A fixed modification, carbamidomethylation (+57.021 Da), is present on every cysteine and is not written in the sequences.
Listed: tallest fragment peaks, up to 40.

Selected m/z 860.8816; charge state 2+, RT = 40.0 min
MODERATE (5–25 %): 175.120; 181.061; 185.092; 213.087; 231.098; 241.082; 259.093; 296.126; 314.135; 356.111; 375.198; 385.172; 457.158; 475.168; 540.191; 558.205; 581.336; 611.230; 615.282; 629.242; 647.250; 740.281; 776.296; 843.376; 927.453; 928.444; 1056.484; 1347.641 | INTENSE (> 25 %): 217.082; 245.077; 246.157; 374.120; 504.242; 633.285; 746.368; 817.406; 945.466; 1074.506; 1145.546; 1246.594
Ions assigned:
* 175.120 = y1 +R
* 246.157 = y2 +A
* 375.198 = y3 +E
* 504.242 = y4 +E
* 633.285 = y5 +E
* 746.368 = y6 +L
* 817.406 = y7 +A
* 945.466 = y8 +Q
* 1074.506 = y9 +E
* 1145.546 = y10 +A
* 1246.594 = y11 +T
* 1347.641 = y12 +T
* 245.077 = b2 +DQ[+0.9840]
* 374.120 = b3 +E
* 475.168 = b4 +T
* 647.250 = b6 +TA
* 776.296 = b7 +E
* 927.453 = y8-H2O
* 928.444 = y8-NH3
* 356.111 = b3-H2O
* 457.158 = b4-H2O
* 558.205 = b5-H2O
* 629.242 = b6-H2O
* 217.082 = a2
* 213.087 = int. ET-H2O
* 231.098 = int. ET
* 241.082 = int. Q[+0.9840]E-H2O
* 259.093 = int. Q[+0.9840]E
Proposed peptide: DQ[+0.9840]ETTAEQALEEEAR (almost certain)
Molecular formula: C68H109N19O33
Theoretical neutral mass: 1719.7435 Da
Precursor error: +3.0 ppm
Intensity explained: 88%
Source protein: Rab11 family-interacting protein 4 (RAB11FIP4, Q86YS3)

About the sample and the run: Source organism: Homo sapiens. Proteolysis: trypsin. Fragmentation used: HCD.